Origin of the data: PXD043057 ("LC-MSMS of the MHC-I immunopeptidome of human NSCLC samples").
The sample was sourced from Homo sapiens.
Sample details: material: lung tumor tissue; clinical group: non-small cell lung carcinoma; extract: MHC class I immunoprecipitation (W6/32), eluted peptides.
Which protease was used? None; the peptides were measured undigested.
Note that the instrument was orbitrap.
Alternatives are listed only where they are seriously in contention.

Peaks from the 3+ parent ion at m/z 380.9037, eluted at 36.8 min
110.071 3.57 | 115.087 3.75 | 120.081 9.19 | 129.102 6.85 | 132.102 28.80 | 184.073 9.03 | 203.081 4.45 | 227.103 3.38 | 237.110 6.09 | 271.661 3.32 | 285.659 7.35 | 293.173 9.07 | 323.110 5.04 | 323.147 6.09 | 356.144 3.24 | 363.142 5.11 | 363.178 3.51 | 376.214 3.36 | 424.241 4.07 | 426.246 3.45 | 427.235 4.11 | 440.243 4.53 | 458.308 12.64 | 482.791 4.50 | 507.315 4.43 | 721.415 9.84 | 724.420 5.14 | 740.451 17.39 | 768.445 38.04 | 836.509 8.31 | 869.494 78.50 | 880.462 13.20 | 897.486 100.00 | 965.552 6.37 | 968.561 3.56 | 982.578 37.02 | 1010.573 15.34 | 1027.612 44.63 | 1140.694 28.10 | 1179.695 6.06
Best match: RRQEIIRGL
How sure: 90%
Runners-up: none found
Modified residues: none | Calculated mass: 1139.6887 Da | Matched intensity: 14% | Cleavages seen: 3 of 8 | Protein: Glutamine--fructose-6-phosphate aminotransferase [isomerizing] 2 (GFPT2, O94808) | Neutral mass: 1139.689 Da | Residues whose order the peaks leave open: R1-E4, I6-G8
Assigned peaks:
110.071 3.57 [unassigned] | 115.087 3.75 [unassigned] | 120.081 9.19 [unassigned] | 129.102 6.85 [unassigned] | 132.102 28.80 [y1+] | 184.073 9.03 [unassigned] | 203.081 4.45 [unassigned] | 227.103 3.38 [unassigned] | 237.110 6.09 [unassigned] | 271.661 3.32 [unassigned] | 285.659 7.35 [b4++] | 293.173 9.07 [unassigned] | 323.110 5.04 [unassigned] | 323.147 6.09 [unassigned] | 356.144 3.24 [unassigned] | 363.142 5.11 [unassigned] | 363.178 3.51 [unassigned] | 376.214 3.36 [unassigned] | 424.241 4.07 [b3-NH3+] | 426.246 3.45 [unassigned] | 427.235 4.11 [unassigned] | 440.243 4.53 [unassigned] | 458.308 12.64 [y4+] | 482.791 4.50 [unassigned] | 507.315 4.43 [unassigned] | 721.415 9.84 [unassigned] | 724.420 5.14 [unassigned] | 740.451 17.39 [unassigned] | 768.445 38.04 [unassigned] | 836.509 8.31 [unassigned] | 869.494 78.50 [unassigned] | 880.462 13.20 [unassigned] | 897.486 100.00 [unassigned] | 965.552 6.37 [unassigned] | 968.561 3.56 [unassigned] | 982.578 37.02 [unassigned] | 1010.573 15.34 [unassigned] | 1027.612 44.63 [unassigned] | 1140.694 28.10 [precursor+] | 1179.695 6.06 [unassigned]